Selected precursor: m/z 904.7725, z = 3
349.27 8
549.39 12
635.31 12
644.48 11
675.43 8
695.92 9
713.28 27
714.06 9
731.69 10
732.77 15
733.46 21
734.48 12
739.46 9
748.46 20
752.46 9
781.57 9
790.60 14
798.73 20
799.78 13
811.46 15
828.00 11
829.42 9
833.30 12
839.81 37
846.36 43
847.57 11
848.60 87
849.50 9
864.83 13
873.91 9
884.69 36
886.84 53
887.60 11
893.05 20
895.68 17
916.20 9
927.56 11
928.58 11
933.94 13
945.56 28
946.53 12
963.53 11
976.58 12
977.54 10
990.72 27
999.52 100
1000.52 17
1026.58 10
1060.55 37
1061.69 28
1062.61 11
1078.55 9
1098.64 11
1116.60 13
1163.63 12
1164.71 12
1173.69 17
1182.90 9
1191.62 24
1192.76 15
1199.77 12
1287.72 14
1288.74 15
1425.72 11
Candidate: QAGYEAIIVNNNPETVSTDFSISDK
Estimated confidence: 99%
PTMs: none; Molecular formula: C117H182N30O44; Error: +1.1 ppm; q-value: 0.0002; Organism: Bacillus subtilis
Explained peaks:
349.27 8 y3
549.39 12 y5
635.31 12 ?
644.48 11 b12(2+)
675.43 8 ?
695.92 9 ?
713.28 27 y13(2+)
714.06 9 ?
731.69 10 ?
732.77 15 ?
733.46 21 b7
734.48 12 b7+i
739.46 9 ?
748.46 20 b14-H2O(2+)
752.46 9 ?
781.57 9 ?
790.60 14 ?
798.73 20 ?
799.78 13 ?
811.46 15 y7
828.00 11 ?
829.42 9 ?
833.30 12 ?
839.81 37 ?
846.36 43 b8
847.57 11 ?
848.60 87 b16-H2O(2+)
849.50 9 ?
864.83 13 ?
873.91 9 ?
884.69 36 y16(2+)
886.84 53 ?
887.60 11 ?
893.05 20 ?
895.68 17 ?
916.20 9 ?
927.56 11 b9-H2O
928.58 11 b9-NH3
933.94 13 y17(2+)
945.56 28 b9
946.53 12 b9+i
963.53 11 ?
976.58 12 ?
977.54 10 ?
990.72 27 y18(2+)
999.52 100 y9
1000.52 17 y9+i
1026.58 10 ?
1060.55 37 ?
1061.69 28 ?
1062.61 11 ?
1078.55 9 ?
1098.64 11 y10
1116.60 13 ?
1163.63 12 ?
1164.71 12 ?
1173.69 17 b11
1182.90 9 b22(2+)
1191.62 24 ?
1192.76 15 ?
1199.77 12 y11
1287.72 14 b12
1288.74 15 b12+i
1425.72 11 y13

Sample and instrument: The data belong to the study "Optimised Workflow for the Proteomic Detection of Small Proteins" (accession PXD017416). The sample is from Bacillus subtilis subsp. subtilis str. 168. Protease: trypsin. The fragments were produced by CID. Expect fragment mass errors of up to 0.5 m/z.